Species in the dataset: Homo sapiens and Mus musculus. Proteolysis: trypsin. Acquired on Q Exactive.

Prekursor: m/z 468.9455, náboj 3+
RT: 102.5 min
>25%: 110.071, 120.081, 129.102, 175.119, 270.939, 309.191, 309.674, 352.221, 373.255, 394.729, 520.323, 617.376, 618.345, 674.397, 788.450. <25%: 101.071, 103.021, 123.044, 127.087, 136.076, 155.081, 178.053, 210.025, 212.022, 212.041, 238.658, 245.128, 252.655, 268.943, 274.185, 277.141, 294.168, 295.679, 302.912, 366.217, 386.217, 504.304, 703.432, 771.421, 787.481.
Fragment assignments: y1 at 175.119; y2 at 274.185; y3 at 373.255; y4 at 520.323; y5 at 617.376; y5 2+ at 309.191; y6 at 674.397; y7 at 787.481; b2 at 294.168; b4 at 504.304; b4 2+ at 252.655; b5 at 618.345; b5 2+ at 309.674; b6 2+ at 366.217; b7 at 788.450; b7 2+ at 394.729; b2-NH3 at 277.141; b7-NH3 at 771.421; b7-NH3 2+ at 386.217; int GP-CO at 127.087; int GP at 155.081; int PF at 245.128; immonium H at 110.071; immonium F at 120.081
Sequence: HRPLNLGPFVVR - 0.99
Modifications: none
Theoretical neutral mass: 1403.8150 Da
Share of listed intensity explained: 72%
Bonds covered: 9 of 11
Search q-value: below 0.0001
Order not shown by the fragments: H1-R2, P3-L4